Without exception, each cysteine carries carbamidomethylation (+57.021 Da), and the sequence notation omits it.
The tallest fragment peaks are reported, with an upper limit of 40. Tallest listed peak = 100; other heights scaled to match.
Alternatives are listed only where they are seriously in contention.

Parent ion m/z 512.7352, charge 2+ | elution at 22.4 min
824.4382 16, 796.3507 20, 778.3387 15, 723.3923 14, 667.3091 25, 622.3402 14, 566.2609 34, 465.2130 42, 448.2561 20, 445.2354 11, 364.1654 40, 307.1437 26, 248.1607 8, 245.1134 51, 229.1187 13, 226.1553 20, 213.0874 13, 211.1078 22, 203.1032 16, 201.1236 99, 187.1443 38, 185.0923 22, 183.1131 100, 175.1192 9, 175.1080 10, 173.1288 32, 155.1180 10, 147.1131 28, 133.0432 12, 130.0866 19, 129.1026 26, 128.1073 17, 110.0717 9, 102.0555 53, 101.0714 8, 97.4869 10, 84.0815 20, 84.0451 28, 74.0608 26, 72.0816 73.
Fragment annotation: 147.11 = y1 +K, 307.14 = y2 +C, 364.17 = y3 +G, 465.21 = y4 +T, 566.26 = y5 +T, 667.31 = y6 +T, 796.35 = y7 +E, 229.12 = b2 +EV, 129.10 = y1-H2O, 130.09 = y1-NH3, 778.34 = y7-H2O, 211.11 = b2-H2O, 102.06 = a1, 201.12 = a2, 175.11 = TT-CO internal, 185.09 = TT-H2O internal, 203.10 = TT internal, 72.08 = imm. V, 74.06 = imm. T, 84.05 = imm. E-H2O, 84.08 = imm. K-NH3, 133.04 = imm. C(cam)
Likeliest peptide: EVETTTGCK
Match confidence: very high
Formula: C40H69N11O18S | Calculated mass: 1023.4543 Da | Precursor error: +1.5 ppm | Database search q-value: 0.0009 | Neutral mass: 1023.456 Da

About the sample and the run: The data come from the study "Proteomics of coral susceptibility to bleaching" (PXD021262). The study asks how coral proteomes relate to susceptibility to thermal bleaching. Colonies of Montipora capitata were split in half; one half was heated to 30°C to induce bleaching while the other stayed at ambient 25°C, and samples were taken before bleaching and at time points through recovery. Recorded for this sample: organism: Montipora capitata; material: coral tissue and skeletal matrix. The peptides result from digestion with trypsin. Precursors were fragmented using HCD; instrument: Q Exactive.